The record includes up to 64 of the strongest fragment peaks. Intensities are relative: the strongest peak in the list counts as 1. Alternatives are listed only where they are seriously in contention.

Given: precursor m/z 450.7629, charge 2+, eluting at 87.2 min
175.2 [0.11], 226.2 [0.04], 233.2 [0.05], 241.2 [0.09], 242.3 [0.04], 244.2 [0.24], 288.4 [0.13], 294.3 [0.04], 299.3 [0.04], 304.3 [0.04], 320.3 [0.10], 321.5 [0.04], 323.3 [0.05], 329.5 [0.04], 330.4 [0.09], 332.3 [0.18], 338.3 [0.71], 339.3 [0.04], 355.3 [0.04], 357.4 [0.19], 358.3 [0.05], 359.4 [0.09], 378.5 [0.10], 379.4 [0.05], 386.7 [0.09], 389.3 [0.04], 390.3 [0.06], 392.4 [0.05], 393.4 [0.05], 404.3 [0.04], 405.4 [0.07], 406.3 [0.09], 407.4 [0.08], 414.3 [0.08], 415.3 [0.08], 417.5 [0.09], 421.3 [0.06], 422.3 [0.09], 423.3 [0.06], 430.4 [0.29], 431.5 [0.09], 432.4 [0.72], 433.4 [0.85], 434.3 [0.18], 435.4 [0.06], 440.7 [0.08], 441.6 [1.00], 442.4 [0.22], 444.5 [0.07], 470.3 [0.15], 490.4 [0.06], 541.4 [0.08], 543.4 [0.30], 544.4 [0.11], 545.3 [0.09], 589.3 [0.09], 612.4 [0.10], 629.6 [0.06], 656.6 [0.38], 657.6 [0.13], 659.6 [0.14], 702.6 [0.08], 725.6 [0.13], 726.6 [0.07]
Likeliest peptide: DQLLAAIR selected as M+1 (85%)
PTMs: none | Theoretical neutral mass: 898.5236 Da | Share of listed intensity explained: 40% | Cleavages seen: 6 of 7
Peak assignments:
y1	175.2
y2	288.4
y3	359.4
y4	430.4
y5	543.4
y6	656.6
b2	244.2
b3	357.4
b4	470.3
b5	541.4
b6	612.4
b7	725.6
b2-H2O	226.2
parent-H2O(2+)	441.6
b3+i	358.3
y4+i	431.5
y5+i	544.4
y6+i	657.6
b7+i	726.6

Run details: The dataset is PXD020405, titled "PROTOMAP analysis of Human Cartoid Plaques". This one is from Homo sapiens. The sample: material: carotid atherosclerotic plaque tissue; clinical group: carotid atherosclerosis; method: SDS-PAGE in-gel tryptic digest, label-free LC-MS/MS; fraction: gel band 17. The digesting enzyme was trypsin. The fragmentation method was CID. Fragments were measured at unit resolution, so match them within 0.5 m/z.